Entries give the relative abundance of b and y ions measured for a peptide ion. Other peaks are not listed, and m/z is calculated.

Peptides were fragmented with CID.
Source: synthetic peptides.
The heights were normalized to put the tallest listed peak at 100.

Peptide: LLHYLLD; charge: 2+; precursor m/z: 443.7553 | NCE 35
134.045,"19" "y1"
227.175,"3" "b2"
247.129,"20" "y2"
320.694,"3" "b5 2+"
330.671,"1" "y5 2+"
360.213,"1" "y3"
364.234,"32" "b3"
377.237,"43" "b6 2+"
387.213,"2" "y6 2+"
523.276,"3" "y4"
527.298,"6" "b4"
640.382,"52" "b5"
660.335,"3" "y5"
753.466,"100" "b6"

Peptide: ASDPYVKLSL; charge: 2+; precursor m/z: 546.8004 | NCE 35
159.076,"2" "b2"
219.134,"18" "y2"
274.103,"19" "b3"
332.218,"5" "y3"
361.726,"2" "y6 2+"
371.156,"3" "b4"
381.195,"2" "b7 2+"
410.252,"88" "y7 2+"
437.737,"2" "b8 2+"
460.313,"33" "y4"
467.766,"100" "y8 2+"
481.253,"23" "b9 2+"
511.282,"11" "y9 2+"
534.219,"9" "b5"
559.381,"12" "y5"
633.288,"33" "b6"
722.445,"9" "y6"
761.383,"5" "b7"
819.497,"91" "y7"
874.467,"27" "b8"
934.524,"19" "y8"
961.499,"23" "b9"

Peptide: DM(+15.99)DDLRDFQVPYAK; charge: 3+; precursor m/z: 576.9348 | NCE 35
218.150,"3" "y2"
239.637,"3" "y4 2+"
263.070,"11" "b2"
289.171,"1" "y5 2+"
378.097,"5" "b3"
381.213,"5" "y3"
426.734,"3" "y7 2+"
439.171,"4" "b7 2+"
478.266,"53" "y4"
484.248,"3" "y8 2+"
493.124,"16" "b4"
512.706,"11" "b8 2+"
562.298,"15" "y9 2+"
606.208,"3" "b5"
618.840,"52" "y10 2+"
626.269,"12" "b10 2+"
674.796,"3" "b11 2+"
676.354,"19" "y11 2+"
705.393,"22" "y6"
733.867,"100" "y12 2+"
756.327,"4" "b12 2+"
762.309,"4" "b6"
791.846,"4" "b13 2+"
807.385,"3" "y13 2+"
852.461,"3" "y7"
877.336,"5" "b7"
967.488,"3" "y8"
1024.404,"4" "b8"
1152.463,"3" "b9"
1251.531,"1" "b10"

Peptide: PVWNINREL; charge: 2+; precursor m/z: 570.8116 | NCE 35
197.128,"29" "b2"
261.145,"4" "y2"
266.148,"1" "y4 2+"
322.690,"1" "y5 2+"
379.711,"1" "y6 2+"
383.208,"16" "b3"
417.246,"13" "y3"
440.743,"15" "b7 2+"
472.751,"15" "y7 2+"
497.251,"24" "b4"
505.264,"81" "b8 2+"
522.285,"3" "y8 2+"
531.289,"51" "y4"
610.335,"16" "b5"
644.373,"22" "y5"
724.378,"4" "b6"
758.416,"47" "y6"
880.479,"8" "b7"
944.495,"100" "y7"
1009.521,"5" "b8"
1043.563,"5" "y8"

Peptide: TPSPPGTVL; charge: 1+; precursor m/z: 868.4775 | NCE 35
486.292,"9" "y5"
537.267,"2" "b6"
583.345,"100" "y6"
638.314,"8" "b7"
670.377,"28" "y7"
737.383,"23" "b8"
767.430,"2" "y8"

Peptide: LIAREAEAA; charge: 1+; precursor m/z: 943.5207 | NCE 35
298.213,"1" "b3"
454.314,"16" "b4"
583.356,"13" "b5"
646.315,"7" "y6"
654.393,"13" "b6"
717.353,"9" "y7"
783.436,"100" "b7"
830.437,"1" "y8"
854.473,"32" "b8"

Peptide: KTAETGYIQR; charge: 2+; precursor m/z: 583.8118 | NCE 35
175.119,"3" "y1"
230.150,"5" "b2"
266.142,"2" "b5 2+"
301.187,"2" "b3"
303.178,"6" "y2"
416.262,"9" "y3"
430.230,"6" "b4"
496.756,"2" "b9 2+"
519.764,"2" "y9 2+"
531.277,"5" "b5"
579.325,"3" "y4"
636.346,"35" "y5"
737.394,"54" "y6"
751.362,"5" "b7"
864.446,"6" "b8"
866.437,"27" "y7"
937.474,"73" "y8"
992.505,"6" "b9"
1038.521,"100" "y9"

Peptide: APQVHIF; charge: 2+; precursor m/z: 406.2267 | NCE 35
166.086,"7" "y1"
169.097,"5" "b2"
267.145,"1" "b5 2+"
279.170,"7" "y2"
297.156,"2" "b3"
322.182,"12" "y5 2+"
323.687,"8" "b6 2+"
370.708,"100" "y6 2+"
396.224,"3" "b4"
416.229,"4" "y3"
515.298,"10" "y4"
533.283,"15" "b5"
643.356,"19" "y5"
646.367,"11" "b6"
740.409,"3" "y6"

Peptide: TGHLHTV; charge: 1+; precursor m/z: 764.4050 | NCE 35
296.135,"13" "b3"
356.193,"37" "y3"
409.219,"25" "b4"
469.277,"11" "y4"
546.278,"87" "b5"
606.336,"28" "y5"
647.326,"100" "b6"
663.357,"2" "y6"

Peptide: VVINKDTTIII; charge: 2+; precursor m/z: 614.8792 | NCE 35
199.144,"5" "b2"
245.186,"22" "y2"
312.228,"2" "b3"
358.270,"1" "y3"
426.271,"2" "b4"
436.248,"1" "b8 2+"
459.318,"2" "y4"
492.790,"42" "b9 2+"
515.811,"11" "y9 2+"
549.332,"100" "b10 2+"
554.366,"3" "b5"
770.441,"3" "b7"
803.487,"1" "y7"
871.488,"7" "b8"
917.530,"4" "y8"
984.572,"74" "b9"
1030.614,"10" "y9"
1097.656,"5" "b10"

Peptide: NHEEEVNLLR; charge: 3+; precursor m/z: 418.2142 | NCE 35
175.119,"5" "y1"
201.147,"4" "y3 2+"
258.169,"28" "y4 2+"
288.203,"40" "y2"
307.703,"19" "y5 2+"
320.122,"14" "b5 2+"
369.656,"50" "b6 2+"
372.224,"2" "y6 2+"
381.152,"1" "b3"
401.287,"39" "y3"
426.678,"8" "b7 2+"
483.220,"21" "b8 2+"
510.194,"6" "b4"
515.330,"100" "y4"
539.762,"5" "b9 2+"
614.398,"4" "y5"
639.237,"67" "b5"
738.305,"15" "b6"
852.348,"7" "b7"

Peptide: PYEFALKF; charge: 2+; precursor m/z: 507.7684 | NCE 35
166.086,"24" "y1"
261.123,"34" "b2"
294.181,"29" "y2"
313.189,"4" "y5 2+"
377.710,"1" "y6 2+"
390.166,"33" "b3"
407.265,"12" "y3"
425.229,"33" "b7 2+"
459.242,"2" "y7 2+"
478.302,"21" "y4"
537.234,"11" "b4"
608.271,"26" "b5"
625.371,"40" "y5"
721.356,"100" "b6"
754.413,"85" "y6"
849.451,"47" "b7"
917.477,"25" "y7"

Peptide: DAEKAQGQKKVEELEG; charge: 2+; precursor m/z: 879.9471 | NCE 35
316.114,"1" "b3"
444.209,"2" "b4"
515.246,"5" "b5"
576.251,"2" "y5"
592.325,"3" "b11 2+"
643.305,"6" "b6"
656.846,"12" "b12 2+"
658.346,"2" "y12 2+"
700.326,"2" "b7"
721.368,"30" "b13 2+"
722.394,"18" "y13 2+"
777.910,"52" "b14 2+"
786.915,"5" "y14 2+"
803.415,"11" "y7"
822.434,"31" "y15 2+"
828.385,"6" "b8"
842.431,"100" "b15 2+"
931.509,"6" "y8"
956.480,"11" "b9"
1059.568,"1" "y9"
1084.575,"8" "b10"
1116.589,"11" "y10"
1183.643,"10" "b11"
1244.648,"2" "y11"
1312.686,"6" "b12"
1315.685,"10" "y12"
1441.728,"2" "b13"